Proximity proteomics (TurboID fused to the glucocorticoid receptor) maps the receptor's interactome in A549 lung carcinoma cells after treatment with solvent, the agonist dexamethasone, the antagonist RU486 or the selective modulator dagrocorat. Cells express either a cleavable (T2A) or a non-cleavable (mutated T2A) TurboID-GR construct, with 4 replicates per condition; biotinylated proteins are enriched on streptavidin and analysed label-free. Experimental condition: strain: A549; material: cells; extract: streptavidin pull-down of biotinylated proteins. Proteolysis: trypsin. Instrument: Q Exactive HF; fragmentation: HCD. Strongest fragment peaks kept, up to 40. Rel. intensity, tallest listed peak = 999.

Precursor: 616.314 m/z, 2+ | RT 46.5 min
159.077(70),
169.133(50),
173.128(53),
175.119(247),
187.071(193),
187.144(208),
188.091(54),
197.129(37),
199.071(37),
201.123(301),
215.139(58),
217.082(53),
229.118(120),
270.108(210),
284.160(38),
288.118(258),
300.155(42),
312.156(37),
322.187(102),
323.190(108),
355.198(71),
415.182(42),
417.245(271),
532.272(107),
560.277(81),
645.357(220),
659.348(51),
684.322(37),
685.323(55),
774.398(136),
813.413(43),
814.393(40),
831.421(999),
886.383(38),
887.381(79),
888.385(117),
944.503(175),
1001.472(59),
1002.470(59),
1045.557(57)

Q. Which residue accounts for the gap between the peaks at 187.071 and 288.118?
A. Peak-to-peak difference 101.047; matches threonine (T), residue mass 101.048.

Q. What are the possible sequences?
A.
* ADTLGELDLER (near certain)

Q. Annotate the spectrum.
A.
175.119: y(1)
417.245: y(3)
532.272: y(4)
645.357: y(5)
774.398: y(6)
831.421: y(7)
944.503: y(8)
1045.557: y(9)
187.071: b(2)
288.118: b(3)
813.413: y(7)-18
814.393: y(7)-17
270.108: b(3)-18
159.077: a(2)
187.144: int(TL-28)
197.129: int(TL-18)
199.071: int(DT-18)
201.123: int(LD-28)
215.139: int(TL)
217.082: int(DT)
229.118: int(LD)
300.155: int(LGE)
415.182: int(GELD)